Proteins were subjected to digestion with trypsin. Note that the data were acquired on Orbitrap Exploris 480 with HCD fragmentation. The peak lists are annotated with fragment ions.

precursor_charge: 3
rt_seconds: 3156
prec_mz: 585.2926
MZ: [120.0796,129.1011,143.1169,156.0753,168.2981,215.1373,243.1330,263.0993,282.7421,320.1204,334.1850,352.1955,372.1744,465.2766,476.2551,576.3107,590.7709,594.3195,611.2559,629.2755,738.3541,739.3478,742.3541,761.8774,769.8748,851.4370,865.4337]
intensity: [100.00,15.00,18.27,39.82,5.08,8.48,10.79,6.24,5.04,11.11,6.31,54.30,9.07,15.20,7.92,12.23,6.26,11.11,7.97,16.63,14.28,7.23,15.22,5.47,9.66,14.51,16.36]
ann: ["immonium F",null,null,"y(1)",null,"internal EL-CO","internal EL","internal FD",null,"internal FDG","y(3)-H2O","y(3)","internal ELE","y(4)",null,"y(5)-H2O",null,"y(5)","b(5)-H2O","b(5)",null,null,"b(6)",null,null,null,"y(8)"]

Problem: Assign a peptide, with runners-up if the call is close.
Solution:
* QELEELFDGVELPVH: almost certain

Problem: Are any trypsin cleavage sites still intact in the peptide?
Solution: There are none.